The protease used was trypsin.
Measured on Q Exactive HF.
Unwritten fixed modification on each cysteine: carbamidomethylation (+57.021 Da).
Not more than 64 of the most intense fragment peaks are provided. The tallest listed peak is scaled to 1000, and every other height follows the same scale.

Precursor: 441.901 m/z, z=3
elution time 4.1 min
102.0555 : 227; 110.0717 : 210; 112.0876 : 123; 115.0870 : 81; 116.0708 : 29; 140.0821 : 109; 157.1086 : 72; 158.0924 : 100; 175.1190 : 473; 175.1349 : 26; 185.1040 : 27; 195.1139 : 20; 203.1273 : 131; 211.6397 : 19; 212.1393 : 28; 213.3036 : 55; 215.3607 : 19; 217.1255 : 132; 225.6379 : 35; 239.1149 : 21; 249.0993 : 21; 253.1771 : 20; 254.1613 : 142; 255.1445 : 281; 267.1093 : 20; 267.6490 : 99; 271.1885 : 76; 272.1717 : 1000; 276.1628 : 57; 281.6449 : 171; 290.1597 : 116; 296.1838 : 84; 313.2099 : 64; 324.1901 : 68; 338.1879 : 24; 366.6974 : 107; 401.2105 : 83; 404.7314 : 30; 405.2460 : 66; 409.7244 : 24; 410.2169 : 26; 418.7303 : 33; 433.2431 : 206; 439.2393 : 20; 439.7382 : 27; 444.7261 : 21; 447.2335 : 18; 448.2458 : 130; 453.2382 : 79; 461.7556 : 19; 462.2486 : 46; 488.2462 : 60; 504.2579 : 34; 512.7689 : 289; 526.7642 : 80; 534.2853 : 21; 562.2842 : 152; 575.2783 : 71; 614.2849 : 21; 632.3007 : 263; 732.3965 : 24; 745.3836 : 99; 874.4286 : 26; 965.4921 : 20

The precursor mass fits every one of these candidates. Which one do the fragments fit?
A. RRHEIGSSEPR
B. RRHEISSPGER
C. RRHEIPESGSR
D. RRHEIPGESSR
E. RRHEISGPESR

Result: A, RRHEIGSSEPR. In terms of matched b and y ions, the counts are 15 for A, 8 for B, 8 for C, 8 for D and 10 for E.

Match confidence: 0.99
Fragment annotation:
272.17: y_2
175.12: y_1
255.14: y_2-NH3
632.30: y_6
102.06: Imm-E
110.07: Imm-H
433.24: b_3-NH3
281.64: b_4-NH3²⁺
562.28: b_4-NH3
254.16: y_2-H2O
217.13: b_3-NH3²⁺
112.09: Imm-R-NH3
290.16: b_4²⁺
366.70: b_6-NH3²⁺
158.09: y_1-NH3
745.38: y_7
296.18: b_2-NH3
401.21: y_3
526.76: b_9²⁺
453.24: b_8-H2O²⁺
157.11: b_2²⁺
575.28: y_5
313.21: b_2
488.25: y_4
462.25: b_8²⁺
225.64: b_3²⁺
418.73: b_7²⁺
874.43: y_8
410.22: b_7-NH3²⁺
732.40: b_6-NH3
338.19: b_5-NH3²⁺
409.72: b_7-H2O²⁺
239.11: internal HE-CO
614.28: y_6-H2O
249.10: internal HE-H2O
267.11: internal HE